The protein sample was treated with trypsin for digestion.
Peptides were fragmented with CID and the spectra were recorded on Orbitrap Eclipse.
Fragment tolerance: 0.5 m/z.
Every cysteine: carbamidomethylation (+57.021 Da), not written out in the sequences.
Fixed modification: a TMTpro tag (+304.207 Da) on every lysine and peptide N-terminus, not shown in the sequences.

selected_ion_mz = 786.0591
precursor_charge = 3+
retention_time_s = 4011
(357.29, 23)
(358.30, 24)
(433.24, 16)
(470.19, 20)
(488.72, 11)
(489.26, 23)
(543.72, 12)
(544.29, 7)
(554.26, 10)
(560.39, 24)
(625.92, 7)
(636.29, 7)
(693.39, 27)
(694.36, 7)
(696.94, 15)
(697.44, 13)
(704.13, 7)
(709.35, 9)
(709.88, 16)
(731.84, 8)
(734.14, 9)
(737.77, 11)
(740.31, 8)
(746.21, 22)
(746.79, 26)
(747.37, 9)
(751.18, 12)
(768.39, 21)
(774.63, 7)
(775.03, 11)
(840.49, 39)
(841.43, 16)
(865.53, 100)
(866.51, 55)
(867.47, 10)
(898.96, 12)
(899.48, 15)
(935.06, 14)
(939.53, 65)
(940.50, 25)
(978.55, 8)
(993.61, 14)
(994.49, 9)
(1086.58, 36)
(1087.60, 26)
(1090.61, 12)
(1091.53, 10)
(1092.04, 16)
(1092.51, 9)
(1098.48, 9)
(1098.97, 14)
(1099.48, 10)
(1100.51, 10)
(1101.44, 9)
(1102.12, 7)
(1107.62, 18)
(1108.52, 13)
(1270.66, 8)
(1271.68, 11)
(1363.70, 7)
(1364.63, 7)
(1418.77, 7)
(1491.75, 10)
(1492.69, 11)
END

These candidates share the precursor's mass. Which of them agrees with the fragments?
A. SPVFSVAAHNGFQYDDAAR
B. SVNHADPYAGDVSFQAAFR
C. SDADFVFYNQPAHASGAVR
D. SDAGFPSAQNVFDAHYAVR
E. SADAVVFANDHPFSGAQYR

Candidate C. Looking at matched b and y ions, we get 4 for A, 1 for B, 20 for C, 4 for D and 2 for E.

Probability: 99%
Identified fragments: 433.24 [y9++]; 489.26 [y5]; 554.26 [y11++]; 560.39 [y6]; 636.29 [y12++]; 693.39 [b4]; 694.36 [b4 iso1]; 697.44 [y7]; 709.35 [y13++]; 768.39 [y8]; 840.49 [b5]; 841.43 [b5 iso1]; 865.53 [y9]; 866.51 [y9 iso1]; 898.96 [b13++]; 939.53 [b6]; 940.50 [b6 iso1]; 993.61 [y10]; 994.49 [y10 iso1]; 1086.58 [b7]; 1087.60 [b7 iso1]; 1090.61 [y11-NH3]; 1107.62 [y11]; 1108.52 [y11 iso1]; 1270.66 [y12]; 1363.70 [b9]; 1364.63 [b9 iso1]; 1491.75 [b10]; 1492.69 [b10 iso1]